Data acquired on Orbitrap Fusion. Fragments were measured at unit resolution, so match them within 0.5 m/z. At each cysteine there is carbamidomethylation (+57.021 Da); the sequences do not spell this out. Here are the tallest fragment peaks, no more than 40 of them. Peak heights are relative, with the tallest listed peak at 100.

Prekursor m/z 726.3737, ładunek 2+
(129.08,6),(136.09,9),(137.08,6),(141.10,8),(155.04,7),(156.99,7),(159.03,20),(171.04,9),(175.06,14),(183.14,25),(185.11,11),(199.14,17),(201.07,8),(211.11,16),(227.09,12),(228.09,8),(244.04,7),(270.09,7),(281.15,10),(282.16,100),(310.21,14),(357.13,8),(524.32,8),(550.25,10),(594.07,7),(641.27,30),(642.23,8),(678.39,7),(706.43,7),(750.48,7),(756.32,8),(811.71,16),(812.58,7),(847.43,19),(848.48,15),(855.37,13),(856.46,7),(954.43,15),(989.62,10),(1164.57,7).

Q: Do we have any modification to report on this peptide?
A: The answer is yes: a heavy SILAC label on R13.

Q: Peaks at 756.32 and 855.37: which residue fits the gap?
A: The difference is 99.05, which corresponds to valine (V), residue mass 99.07.

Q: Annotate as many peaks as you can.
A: y_1+ 185.11 | y_2+ 282.16 | y_5+ 641.27 | y_6+ 756.32 | y_7+ 855.37 | y_8+ 954.43 | y_10+ 1164.57 | b_2+ 159.03 | b_2-H2O+ 141.10 | b_3-H2O+ 270.09 | b_7-H2O+ 678.39 | a_4+ 357.13 | y_5+ isotope 642.23 | y_7+ isotope 856.46

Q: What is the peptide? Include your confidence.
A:
  GTEPIVVDPFDPR(+10) (0.99)

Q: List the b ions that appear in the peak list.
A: b2.

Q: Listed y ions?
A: y1, y2, y5, y6, y7, y8 and y10.

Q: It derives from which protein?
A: E3 ubiquitin-protein ligase CBL (CBL, P22681), residues 425 to 437.

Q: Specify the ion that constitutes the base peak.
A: The annotation at m/z 282.16 is y_2+, which stands for the last 2 residues (PR), charge 1+.